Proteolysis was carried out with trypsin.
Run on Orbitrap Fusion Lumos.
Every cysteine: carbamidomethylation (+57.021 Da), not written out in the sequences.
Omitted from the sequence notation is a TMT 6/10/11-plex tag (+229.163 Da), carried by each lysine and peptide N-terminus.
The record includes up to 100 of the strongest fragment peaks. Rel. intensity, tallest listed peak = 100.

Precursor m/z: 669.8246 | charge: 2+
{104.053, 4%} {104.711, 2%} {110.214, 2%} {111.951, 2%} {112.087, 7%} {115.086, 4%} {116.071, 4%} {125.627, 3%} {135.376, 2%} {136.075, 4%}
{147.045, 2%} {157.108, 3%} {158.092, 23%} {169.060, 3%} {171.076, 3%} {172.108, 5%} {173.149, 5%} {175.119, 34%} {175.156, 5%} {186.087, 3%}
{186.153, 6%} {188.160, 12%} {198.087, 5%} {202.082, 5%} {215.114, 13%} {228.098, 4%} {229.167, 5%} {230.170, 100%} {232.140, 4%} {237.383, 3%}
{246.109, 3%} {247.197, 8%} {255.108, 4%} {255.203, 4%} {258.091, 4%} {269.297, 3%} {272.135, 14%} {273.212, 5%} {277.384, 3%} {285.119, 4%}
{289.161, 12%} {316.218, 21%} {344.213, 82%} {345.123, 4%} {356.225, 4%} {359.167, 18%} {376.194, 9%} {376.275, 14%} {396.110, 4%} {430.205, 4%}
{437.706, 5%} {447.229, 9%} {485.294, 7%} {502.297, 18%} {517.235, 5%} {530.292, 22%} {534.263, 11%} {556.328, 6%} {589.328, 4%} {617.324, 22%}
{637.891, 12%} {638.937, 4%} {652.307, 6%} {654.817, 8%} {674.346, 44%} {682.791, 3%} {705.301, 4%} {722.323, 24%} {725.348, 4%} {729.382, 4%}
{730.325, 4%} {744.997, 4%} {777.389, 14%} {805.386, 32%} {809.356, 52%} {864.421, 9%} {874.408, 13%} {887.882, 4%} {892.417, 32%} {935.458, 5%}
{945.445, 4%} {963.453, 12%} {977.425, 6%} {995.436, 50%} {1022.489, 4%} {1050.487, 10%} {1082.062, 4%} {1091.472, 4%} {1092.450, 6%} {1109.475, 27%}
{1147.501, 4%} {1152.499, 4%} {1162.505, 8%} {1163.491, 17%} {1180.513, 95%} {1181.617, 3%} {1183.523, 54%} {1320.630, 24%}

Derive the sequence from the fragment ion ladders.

Precursor (2+) at m/z 669.8246: neutral mass 1337.635 Da.

y-ion ladder, read starting at the C-terminus, from H2O plus a proton (19.018):
y1 175.119: +156.101 = R
y2 232.140: +57.021 = G
y3 289.161: +57.021 = G
y4 376.194: +87.033 = S
y5 447.229: +71.035 = A
y6 534.263: +87.034 = S
y8 722.323: +188.060 = a gap that may be G + M, or S + T (this step gives no order)
y9 809.356: +87.033 = S
y10 995.436: +186.080 = W
The whole peptide (MH+) lies 343.21 above the last y ion, matching N with the terminal +229.16

The b-ion series, read from the N-terminus, with a start of 1.007 (one proton):
b1 344.213: +343.206 = N with the terminal +229.16
b2 530.292: +186.079 = W
b3 617.324: +87.032 = S
b4 674.346: +57.022 = G
b5 805.386: +131.040 = M
b6 892.417: +87.031 = S
b7 963.453: +71.036 = A
b8 1050.487: +87.034 = S
Difference between MH+ less water and the last b ion: 270.14 = a gap that may be N + R (this step gives no order)

Result: NWSGMSASGGR, 1337.635 Da (calculated).

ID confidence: confident
Labelled peaks: cleaved tag at 230.170; b1+ at 344.213; y9+ at 809.356; y10+ at 995.436; b4+ at 674.346; y1+ at 175.119; b5+ at 805.386; b6+ at 892.417; y8+ at 722.323; y1-NH3+ at 158.092; b2+ at 530.292; b3+ at 617.324; a1+ at 316.218; a2+ at 502.297; y4-NH3+ at 359.167; a5+ at 777.389; y3-NH3+ at 272.135; b6-H2O+ at 874.408; y2-NH3+ at 215.114; y3+ at 289.161; b7+ at 963.453; y6+ at 534.263; b8+ at 1050.487; a6+ at 864.421; y4+ at 376.194; y5+ at 447.229; imm R-NH3 at 112.087; y10-H2O+ at 977.425; SGG internal at 202.082; y6-NH3+ at 517.235; a7+ at 935.458; imm M at 104.053; a8+ at 1022.489; b7-H2O+ at 945.445; b10-NH3+ at 1147.501; y8-NH3+ at 705.301; y2+ at 232.140; SAS-H2O internal at 228.098; a3+ at 589.328; y5-NH3+ at 430.205; SAS internal at 246.109; y1-H2O+ at 157.108